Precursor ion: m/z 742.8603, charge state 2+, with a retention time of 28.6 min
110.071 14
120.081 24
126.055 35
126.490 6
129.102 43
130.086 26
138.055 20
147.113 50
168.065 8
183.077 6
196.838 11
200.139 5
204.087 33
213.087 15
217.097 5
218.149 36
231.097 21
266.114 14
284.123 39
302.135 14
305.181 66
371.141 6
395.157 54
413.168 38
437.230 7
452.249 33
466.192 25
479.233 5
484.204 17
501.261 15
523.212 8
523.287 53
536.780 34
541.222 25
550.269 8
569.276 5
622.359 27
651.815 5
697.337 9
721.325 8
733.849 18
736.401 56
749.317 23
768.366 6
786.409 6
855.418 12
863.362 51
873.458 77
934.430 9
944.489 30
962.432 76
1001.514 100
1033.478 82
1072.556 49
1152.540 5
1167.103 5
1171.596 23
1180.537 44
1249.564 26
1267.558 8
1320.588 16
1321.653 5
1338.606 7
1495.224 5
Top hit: (pyro)-QATEAGAHNVAFSAK (prob. 99%)
Formula: C64H97N19O22 | Precursor mass error: +0.3 ppm | Explained intensity: 86% | Cleavages seen: 13 of 14 | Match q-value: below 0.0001 | Species: Sordaria macrospora | Measured neutral mass: 1483.706 Da | Stretches of unproven order: Q1-A2
Peak labels:
* 110.071 = imm. H
* 120.081 = imm. F
* 129.102 = y1-H2O+
* 130.086 = y1-NH3+
* 147.113 = y1+
* 183.077 = b2+
* 200.139 = y2-H2O+
* 213.087 = int. TE-H2O
* 218.149 = y2+
* 231.097 = int. TE
* 266.114 = b3-H2O+
* 284.123 = b3+
* 302.135 = int. ATE
* 305.181 = y3+
* 395.157 = b4-H2O+
* 413.168 = b4+
* 437.230 = y8++
* 452.249 = y4+
* 466.192 = b5-H2O+
* 484.204 = b5+
* 501.261 = y10++
* 523.212 = b6-H2O+
* 523.287 = y5+
* 536.780 = y11++
* 541.222 = b6+
* 622.359 = y6+
* 721.325 = a8+
* 733.849 = precursor-H2O++
* 736.401 = y7+
* 749.317 = b8+
* 863.362 = b9+
* 873.458 = y8+
* 944.489 = y9+
* 962.432 = b10+
* 1001.514 = y10+
* 1033.478 = b11+
* 1072.556 = y11+
* 1152.540 = a12+
* 1180.537 = b12+
* 1249.564 = b13-H2O+
* 1267.558 = b13+
* 1320.588 = b14-H2O+
* 1338.606 = b14+

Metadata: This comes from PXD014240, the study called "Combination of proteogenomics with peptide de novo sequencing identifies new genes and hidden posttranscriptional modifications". Taxon: Sordaria macrospora. Experimental condition: strain: R19027 (wild type); genotype: wild type; genome: PRJNA391581; material: mycelium; time: 7 days; medium: BMM liquid medium; method: trypsin digestion, pH 8. Digestion was done with trypsin.